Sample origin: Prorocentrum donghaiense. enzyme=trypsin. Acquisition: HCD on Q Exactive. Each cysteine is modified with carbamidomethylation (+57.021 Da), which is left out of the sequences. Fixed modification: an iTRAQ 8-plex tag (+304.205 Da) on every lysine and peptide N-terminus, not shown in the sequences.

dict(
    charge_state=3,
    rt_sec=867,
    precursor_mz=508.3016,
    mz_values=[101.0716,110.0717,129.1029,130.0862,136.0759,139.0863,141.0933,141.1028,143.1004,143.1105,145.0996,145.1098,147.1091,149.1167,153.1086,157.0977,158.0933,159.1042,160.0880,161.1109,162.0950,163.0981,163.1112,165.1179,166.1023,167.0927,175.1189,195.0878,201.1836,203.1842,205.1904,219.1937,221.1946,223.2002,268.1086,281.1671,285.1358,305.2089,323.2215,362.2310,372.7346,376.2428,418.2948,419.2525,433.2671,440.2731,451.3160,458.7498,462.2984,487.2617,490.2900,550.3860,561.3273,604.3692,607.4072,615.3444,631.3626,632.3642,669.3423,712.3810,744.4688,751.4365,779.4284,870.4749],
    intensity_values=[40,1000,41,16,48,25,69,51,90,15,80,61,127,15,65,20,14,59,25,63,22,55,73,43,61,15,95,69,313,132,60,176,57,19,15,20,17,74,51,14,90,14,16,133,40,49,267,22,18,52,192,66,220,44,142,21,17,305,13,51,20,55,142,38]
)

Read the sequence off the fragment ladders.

The neutral mass is 1521.883 Da for the 3+ precursor at m/z 508.3016.

Start at 19.018 (water plus a proton) and follow the y series from the C-terminus:
y1 451.3160: +432.2982 = K(+304.21)
y2 550.3860: +99.0700 = V
y3 607.4072: +57.0212 = G
y4 744.4688: +137.0616 = H
End of the y ladder to MH+: 778.42 = residues left unassigned

b series read N-terminus first; origin at a proton (1.007):
b1 419.2525: +418.2452 = N with the terminal +304.21
b2 490.2900: +71.0375 = A
b3 561.3273: +71.0373 = A
b4 632.3642: +71.0369 = A
b5 779.4284: +147.0642 = F

The sequence assigned to this spectrum is NAAAFHGVK, and its computed mass is 1521.888 Da.

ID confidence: confident, 99%
Matched peaks:
- y1, 451.3160
- y2, 550.3860
- y3, 607.4072
- y4, 744.4688
- y4²⁺, 372.7346
- b1, 419.2525
- b2, 490.2900
- b3, 561.3273
- b4, 632.3642
- b5, 779.4284
- b6²⁺, 458.7498
- b7²⁺, 487.2617
- b4-NH3, 615.3444
- a2, 462.2984
- a4, 604.3692
- a5, 751.4365
- internal-GV-CO, 129.1029
- internal-GV, 157.0977
- internal-HG-CO, 167.0927
- internal-HG, 195.0878
- internal-FH, 285.1358
- immonium H, 110.0717
- whole tag, 305.2089